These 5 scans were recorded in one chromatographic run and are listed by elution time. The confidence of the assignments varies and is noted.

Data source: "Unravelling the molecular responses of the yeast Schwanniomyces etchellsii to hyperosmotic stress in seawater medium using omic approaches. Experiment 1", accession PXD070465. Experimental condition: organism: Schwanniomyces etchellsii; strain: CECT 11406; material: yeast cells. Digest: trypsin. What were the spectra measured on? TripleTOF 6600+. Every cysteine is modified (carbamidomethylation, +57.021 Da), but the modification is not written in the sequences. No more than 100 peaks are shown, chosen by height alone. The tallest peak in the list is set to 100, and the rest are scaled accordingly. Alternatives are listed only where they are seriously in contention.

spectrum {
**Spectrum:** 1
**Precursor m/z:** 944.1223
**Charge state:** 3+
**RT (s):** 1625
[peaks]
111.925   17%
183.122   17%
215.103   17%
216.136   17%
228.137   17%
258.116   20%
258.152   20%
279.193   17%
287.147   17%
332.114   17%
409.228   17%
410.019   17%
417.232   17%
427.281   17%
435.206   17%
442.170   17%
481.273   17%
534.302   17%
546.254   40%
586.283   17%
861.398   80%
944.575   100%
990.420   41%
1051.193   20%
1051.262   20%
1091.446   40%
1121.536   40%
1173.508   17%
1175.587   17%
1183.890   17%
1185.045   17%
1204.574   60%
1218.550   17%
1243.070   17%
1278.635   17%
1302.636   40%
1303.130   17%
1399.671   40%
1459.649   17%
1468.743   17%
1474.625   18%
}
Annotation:
990.420: y8
546.254: y9^2
1204.574: y10
1185.045: y20^2
228.137: b2
861.398: b8
586.283: y5-H2O
First choice: INAYQSSPCHIELILTEEQDNVEK [high]
Matched intensity: 26%
Precursor neutral mass: 2829.345 Da

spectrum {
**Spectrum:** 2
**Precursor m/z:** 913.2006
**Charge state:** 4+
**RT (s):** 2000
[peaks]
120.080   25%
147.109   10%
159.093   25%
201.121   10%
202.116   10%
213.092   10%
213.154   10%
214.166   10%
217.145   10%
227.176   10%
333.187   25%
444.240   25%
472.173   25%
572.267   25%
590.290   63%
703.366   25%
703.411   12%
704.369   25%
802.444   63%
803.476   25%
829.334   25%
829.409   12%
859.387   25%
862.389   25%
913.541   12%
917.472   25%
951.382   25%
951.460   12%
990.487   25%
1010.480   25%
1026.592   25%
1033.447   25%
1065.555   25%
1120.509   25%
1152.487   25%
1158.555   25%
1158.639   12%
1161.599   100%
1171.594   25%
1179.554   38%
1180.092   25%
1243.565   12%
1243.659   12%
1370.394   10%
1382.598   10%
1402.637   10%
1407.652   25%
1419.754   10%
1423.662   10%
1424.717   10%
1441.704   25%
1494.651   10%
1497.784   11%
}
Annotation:
333.187: y2
590.290: y4
703.366: y5
802.444: y6
1161.599: y9
1407.652: y11
1179.554: y29^3
1026.592: b9
120.080: F immonium
159.093: W immonium
First choice: IVILKEENSPDYKPFNPEEDMPDFVIEQWK [high]
Matched intensity: 35%
Precursor neutral mass: 3648.773 Da

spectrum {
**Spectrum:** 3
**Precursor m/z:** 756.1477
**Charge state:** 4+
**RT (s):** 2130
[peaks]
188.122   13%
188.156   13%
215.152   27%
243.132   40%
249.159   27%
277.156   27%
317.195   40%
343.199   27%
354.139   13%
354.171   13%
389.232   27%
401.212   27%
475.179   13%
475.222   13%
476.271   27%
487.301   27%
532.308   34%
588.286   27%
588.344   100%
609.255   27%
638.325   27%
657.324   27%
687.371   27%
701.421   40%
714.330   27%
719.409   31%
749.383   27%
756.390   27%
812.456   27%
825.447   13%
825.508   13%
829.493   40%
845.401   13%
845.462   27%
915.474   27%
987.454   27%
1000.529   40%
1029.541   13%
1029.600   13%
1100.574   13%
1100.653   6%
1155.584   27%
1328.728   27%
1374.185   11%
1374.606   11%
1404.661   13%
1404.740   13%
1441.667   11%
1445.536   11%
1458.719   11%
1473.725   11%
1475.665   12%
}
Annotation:
317.195: y3
487.301: y5
588.344: y6
701.421: y7
829.493: y8
1100.653: y11
1000.529: y19^2
243.132: b2
719.409: b6
812.456: y8-NH3
343.199: QLT internal
First choice: EILSYLESSPDSDLKPFVTAQLTVAAAR [high]
Matched intensity: 34%
Precursor neutral mass: 3020.562 Da

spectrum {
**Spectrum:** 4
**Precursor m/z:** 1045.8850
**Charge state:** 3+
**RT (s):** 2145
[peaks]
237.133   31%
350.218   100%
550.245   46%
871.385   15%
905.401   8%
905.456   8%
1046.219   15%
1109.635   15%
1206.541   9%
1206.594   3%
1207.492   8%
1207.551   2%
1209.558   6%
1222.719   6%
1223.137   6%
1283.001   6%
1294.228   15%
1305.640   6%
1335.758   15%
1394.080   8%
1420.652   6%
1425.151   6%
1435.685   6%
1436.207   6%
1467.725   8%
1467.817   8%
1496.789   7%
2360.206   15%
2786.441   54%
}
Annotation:
550.245: y5
905.456: y8
1206.594: y11
2786.441: y27
237.133: b2
350.218: b3
2360.206: b23
First choice: VHIPIETALKDAGLTAADIDSVELIGGCTR [low]
Precursor neutral mass: 3134.633 Da

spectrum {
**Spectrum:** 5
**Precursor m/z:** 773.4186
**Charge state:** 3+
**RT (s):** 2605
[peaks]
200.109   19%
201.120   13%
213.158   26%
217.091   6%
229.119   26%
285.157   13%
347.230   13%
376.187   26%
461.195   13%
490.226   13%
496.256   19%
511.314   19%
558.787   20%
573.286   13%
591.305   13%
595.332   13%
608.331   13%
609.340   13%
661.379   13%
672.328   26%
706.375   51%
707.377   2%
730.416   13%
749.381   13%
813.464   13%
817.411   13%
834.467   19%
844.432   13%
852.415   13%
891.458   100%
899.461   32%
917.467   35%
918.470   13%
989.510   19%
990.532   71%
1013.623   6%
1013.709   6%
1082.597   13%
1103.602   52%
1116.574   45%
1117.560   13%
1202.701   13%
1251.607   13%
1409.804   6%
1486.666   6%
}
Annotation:
347.230: y3
706.375: y6
891.458: y8
990.532: y9
1103.602: y10
1202.701: y11
229.119: b2
376.187: b3
490.226: b5
917.467: b10
1116.574: b12
591.305: y5-H2O
817.411: y7-NH3
672.328: b7-H2O
899.461: b10-H2O
1409.804: b15-H2O
201.120: a2
213.158: VL internal
285.157: VGQ internal
707.377: y6 M+1
918.470: b10 M+1
First choice: DLFGGTVGGIAQVLVGQPFDTVK [high]
Matched intensity: 65%
Precursor neutral mass: 2317.234 Da